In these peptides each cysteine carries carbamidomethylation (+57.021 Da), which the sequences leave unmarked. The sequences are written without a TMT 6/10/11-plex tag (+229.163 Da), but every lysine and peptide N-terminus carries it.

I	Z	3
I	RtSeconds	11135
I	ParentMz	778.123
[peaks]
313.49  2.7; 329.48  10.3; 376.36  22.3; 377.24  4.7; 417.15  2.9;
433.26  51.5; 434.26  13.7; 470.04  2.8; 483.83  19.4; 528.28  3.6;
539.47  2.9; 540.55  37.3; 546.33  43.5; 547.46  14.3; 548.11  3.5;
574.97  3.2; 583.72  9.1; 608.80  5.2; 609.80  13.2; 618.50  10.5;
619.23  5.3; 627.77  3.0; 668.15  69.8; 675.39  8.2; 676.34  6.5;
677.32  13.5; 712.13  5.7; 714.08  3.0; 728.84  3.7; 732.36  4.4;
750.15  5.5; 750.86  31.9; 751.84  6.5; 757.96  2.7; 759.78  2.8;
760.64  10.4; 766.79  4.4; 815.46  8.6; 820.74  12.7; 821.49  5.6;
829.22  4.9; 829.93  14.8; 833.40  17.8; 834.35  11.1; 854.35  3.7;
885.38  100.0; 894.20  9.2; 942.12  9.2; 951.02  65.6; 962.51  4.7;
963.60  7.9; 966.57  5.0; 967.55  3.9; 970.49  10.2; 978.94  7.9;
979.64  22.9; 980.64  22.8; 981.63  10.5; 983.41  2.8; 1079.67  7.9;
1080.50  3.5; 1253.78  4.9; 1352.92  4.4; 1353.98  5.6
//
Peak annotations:
  376.36 y1
  433.26 y2
  546.33 y3
  675.39 y4
  833.40 y6
  966.57 b7
  483.83 b7(2+)
  1352.92 b11
  677.32 b11(2+)
  750.86 b12(2+)
  829.93 b14(2+)
  894.20 b15(2+)
  951.02 b16(2+)
  815.46 y6-18
  962.51 y7-18
  963.60 y7-17
  668.15 b11-18(2+)
  820.74 b14-18(2+)
  885.38 b15-18(2+)
  329.48 b1 or y4-18(2+)
  540.55 y8(2+) or b8(2+)
  583.72 y9(2+) or b9(2+)
  618.50 b10-18(2+) or y10-18(2+)
  377.24 y1 isotope
  434.26 y2 isotope
  547.46 y3 isotope
  834.35 y6 isotope
  967.55 b7 isotope
First choice: VPAVQEILSSVFGTELGK
Chance of being right: 0.99
Close rivals: none
Modifications: only the fixed ones
Monoisotopic mass: 2331.3455 Da
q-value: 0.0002
Measured neutral mass: 2331.347 Da
Order not fixed by the main ion series: V1-I7, L8-V11, G13-T14

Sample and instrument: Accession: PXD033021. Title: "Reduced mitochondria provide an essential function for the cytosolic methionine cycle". The origin of the sample is Paratrimastix pyriformis. enzyme=trypsin. The instrument in this experiment was Orbitrap Fusion; ions were fragmented by CID. MS2 resolution: low (0.5 m/z tolerance).